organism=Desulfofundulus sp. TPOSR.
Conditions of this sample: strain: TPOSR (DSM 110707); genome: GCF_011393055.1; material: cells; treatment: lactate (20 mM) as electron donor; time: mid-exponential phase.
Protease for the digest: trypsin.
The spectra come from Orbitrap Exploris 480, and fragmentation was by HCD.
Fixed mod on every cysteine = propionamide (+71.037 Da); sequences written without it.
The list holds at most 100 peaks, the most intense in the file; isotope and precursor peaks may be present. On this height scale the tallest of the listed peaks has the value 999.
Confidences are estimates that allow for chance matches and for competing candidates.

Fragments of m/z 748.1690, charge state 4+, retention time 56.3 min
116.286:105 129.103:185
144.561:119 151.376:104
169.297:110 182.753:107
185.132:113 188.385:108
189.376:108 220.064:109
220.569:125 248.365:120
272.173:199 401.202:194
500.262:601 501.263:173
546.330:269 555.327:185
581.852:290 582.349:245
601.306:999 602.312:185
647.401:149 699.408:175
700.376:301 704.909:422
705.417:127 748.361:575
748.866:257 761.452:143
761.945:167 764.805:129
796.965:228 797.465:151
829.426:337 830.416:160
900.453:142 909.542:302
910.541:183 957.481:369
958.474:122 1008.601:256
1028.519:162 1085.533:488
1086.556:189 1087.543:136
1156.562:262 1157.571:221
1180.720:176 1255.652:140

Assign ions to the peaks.
601.306 is y6 | 500.262 is y5 | 1085.533 is y12 | 704.909 is b14++ | 957.481 is y10 | 829.426 is y8 | 909.542 is b9 | 700.376 is y7 | 581.852 is b12-H2O++ | 546.330 is b11-H2O++ | 1156.562 is y13 | 1008.601 is b10 | 582.349 is b12-H2O++ M+1 | 796.965 is b16++ | 1157.571 is y13 M+1 | 272.173 is y2 | 401.202 is internal-LAES | 555.327 is b11++ | 602.312 is y6 M+1 | 910.541 is b9 M+1 | 1180.720 is b12 | 699.408 is b7 | 501.263 is y5 M+1 | 1028.519 is y11 | 797.465 is b16++ M+1 | 647.401 is b13++ | 761.452 is b15++ | 900.453 is y9 | 1255.652 is y14

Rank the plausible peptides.
- KVALAESPLVTALDLAAAVAGAGAEVTGGNPR (prob. 99%)

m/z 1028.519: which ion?
m/z 1028.519 = y11; the last 11 residues (AGAEVTGGNPR), charge 1+.

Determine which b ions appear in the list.
b7, b9, b10, b11, b12, b13, b14, b15 and b16.

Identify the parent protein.
L-lactate dehydrogenase complex protein LldG (SAMN02745219_00335, A0A1M6B7G7, Desulfofundulus thermosubterraneus), residues 57 to 88.